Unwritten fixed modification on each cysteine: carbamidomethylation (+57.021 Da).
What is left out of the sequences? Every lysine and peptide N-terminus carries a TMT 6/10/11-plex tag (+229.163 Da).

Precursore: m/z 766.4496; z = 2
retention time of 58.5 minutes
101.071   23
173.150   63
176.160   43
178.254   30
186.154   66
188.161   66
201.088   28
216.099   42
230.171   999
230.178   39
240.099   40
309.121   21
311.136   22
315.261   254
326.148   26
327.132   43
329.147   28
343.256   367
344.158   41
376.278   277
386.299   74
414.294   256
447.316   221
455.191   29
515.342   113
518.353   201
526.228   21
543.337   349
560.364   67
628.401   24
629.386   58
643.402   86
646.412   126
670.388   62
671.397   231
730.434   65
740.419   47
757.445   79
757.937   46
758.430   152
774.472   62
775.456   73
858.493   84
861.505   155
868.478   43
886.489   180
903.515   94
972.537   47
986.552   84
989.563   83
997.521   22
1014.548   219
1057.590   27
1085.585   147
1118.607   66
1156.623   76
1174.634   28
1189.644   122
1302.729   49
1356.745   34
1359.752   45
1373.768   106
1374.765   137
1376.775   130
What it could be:
- LAEQSQQAAK | 99%
PTMs: only the fixed ones | Mass error: +4.9 ppm | Matched intensity: 81% | Bond coverage: 9 of 9 | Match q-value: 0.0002 | Protein's organism: Desulfitobacterium hafniense | Precursor neutral mass: 1530.885 Da | Residues whose order the peaks leave open: none
What each peak is: 230.171 (whole tag), 343.256 (b1), 543.337 (b3), 376.278 (y1), 414.294 (b2), 315.261 (a1), 671.397 (b4), 447.316 (y2), 1014.548 (b7), 518.353 (y3), 886.489 (b6), 861.505 (y6), 758.430 (b5), 1085.585 (b8), 646.412 (y4), 1189.644 (y9), 515.342 (a3), 643.402 (a4), 858.493 (a6), 986.552 (a7), 989.563 (y7), 757.445 (prec-18^2), 1156.623 (b9), 386.299 (a2), 1118.607 (y8), 730.434 (a5), 774.472 (y5), 629.386 (y4-17), 972.537 (y7-17), 740.419 (b5-18), 757.937 (prec-17^2), 868.478 (b6-18), 216.099 (int. QS), 344.158 (int. QSQ), 329.147 (int. AEQ), 201.088 (int. AE), 1057.590 (a8), 326.148 (int. QSQ-18), 628.401 (y4-18), 101.071 (Imm-Q), 311.136 (int. AEQ-18), 997.521 (b7-17)

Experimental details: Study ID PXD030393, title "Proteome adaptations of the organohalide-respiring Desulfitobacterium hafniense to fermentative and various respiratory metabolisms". Species sampled: Desulfitobacterium hafniense DCB-2. Sample details: strain: DCB-2; material: cells; extract: OFF-Gel peptide fraction; fraction: 07. Enzyme used for proteolysis: trypsin. The spectra come from Orbitrap Fusion Lumos, and fragmentation was by HCD.